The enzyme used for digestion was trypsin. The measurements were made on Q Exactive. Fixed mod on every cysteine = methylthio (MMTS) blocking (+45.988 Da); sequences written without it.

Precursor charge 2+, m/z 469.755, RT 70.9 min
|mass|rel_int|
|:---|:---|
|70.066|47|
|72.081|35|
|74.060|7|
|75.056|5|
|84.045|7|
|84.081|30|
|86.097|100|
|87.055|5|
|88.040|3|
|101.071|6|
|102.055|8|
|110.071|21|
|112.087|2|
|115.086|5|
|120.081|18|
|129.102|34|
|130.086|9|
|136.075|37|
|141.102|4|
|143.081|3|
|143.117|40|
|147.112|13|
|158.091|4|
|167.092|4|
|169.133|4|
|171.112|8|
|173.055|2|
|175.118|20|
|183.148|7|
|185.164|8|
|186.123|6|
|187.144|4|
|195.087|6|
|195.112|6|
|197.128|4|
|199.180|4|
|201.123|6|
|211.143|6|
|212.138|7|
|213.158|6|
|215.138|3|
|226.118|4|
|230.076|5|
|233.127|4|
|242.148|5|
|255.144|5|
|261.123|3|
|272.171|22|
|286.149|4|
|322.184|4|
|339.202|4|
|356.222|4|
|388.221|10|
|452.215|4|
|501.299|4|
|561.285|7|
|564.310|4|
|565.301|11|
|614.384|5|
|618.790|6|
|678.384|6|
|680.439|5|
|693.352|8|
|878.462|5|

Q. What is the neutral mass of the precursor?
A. 937.495 Da, from (m/z − 1.00728) × 2.

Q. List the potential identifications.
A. YPLLSM[Oxidation]AK (prob. 99%)

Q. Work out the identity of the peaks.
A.
* 70.07 = imm(P)
* 84.08 = imm(K-NH3)
* 86.10 = imm(L/I)
* 129.10 = y1-H2O
* 130.09 = y1-NH3
* 136.08 = imm(Y)
* 147.11 = y1
* 201.12 = y2-NH3
* 233.13 = a2
* 261.12 = b2
* 356.22 = y7-CH4SO 2+
* 388.22 = y7 2+
* 452.22 = y4
* 501.30 = y5-CH4SO
* 565.30 = y5
* 614.38 = y6-CH4SO
* 678.38 = y6